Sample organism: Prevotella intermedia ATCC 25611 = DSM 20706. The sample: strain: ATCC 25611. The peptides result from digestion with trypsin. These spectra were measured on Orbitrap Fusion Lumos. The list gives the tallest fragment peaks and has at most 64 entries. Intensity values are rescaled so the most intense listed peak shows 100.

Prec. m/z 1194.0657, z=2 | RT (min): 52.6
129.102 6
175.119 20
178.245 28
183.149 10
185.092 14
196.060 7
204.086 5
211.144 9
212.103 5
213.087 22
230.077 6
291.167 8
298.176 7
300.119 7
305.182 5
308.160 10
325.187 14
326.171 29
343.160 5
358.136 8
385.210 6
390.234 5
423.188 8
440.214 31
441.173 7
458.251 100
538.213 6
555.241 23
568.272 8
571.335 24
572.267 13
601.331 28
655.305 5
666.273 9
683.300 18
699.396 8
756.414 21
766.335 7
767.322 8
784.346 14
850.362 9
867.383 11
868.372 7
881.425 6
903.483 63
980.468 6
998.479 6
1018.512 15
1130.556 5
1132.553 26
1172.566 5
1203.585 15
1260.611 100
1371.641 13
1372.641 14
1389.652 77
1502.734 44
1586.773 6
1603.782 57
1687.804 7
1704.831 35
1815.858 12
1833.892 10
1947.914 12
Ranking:
  DPINDQTTLEGANDFGQLPWR | confident, 99%
Modifications: none
Chemical formula: C104H155N29O36
Precursor mass error: -0.9 ppm
Cleavages seen: 18 of 20
Order not shown by the fragments: D1-P2, P19-W20
Annotated peaks: y1 (175.119) | int PI-CO (183.149) | a2 (185.092) | int PI (211.144) | b2 (213.087) | int ND (230.077) | a3 (298.176) | b3-H2O (308.160) | int PIN (325.187) | b3 (326.171) | int IND (343.160) | int NDQ (358.136) | b4-NH3 (423.188) | b4 (440.214) | y3 (458.251) | b5-NH3 (538.213) | b5 (555.241) | int PINDQ (568.272) | y4 (571.335) | a6 (655.305) | b6-NH3 (666.273) | b6 (683.300) | y5 (699.396) | y6 (756.414) | b7-H2O (766.335) | b7-NH3 (767.322) | b7 (784.346) | b8-H2O (867.383) | b8-NH3 (868.372) | y7 (903.483) | b9-H2O (980.468) | b9 (998.479) | y8 (1018.512) | y9 (1132.553) | y10 (1203.585) | y11 (1260.611) | y12-H2O (1371.641) | y12-H2O M+1 (1372.641) | y12 (1389.652) | y13 (1502.734) | y14-NH3 (1586.773) | y14 (1603.782) | y15-NH3 (1687.804) | y15 (1704.831) | y16-NH3 (1815.858) | y17 (1947.914)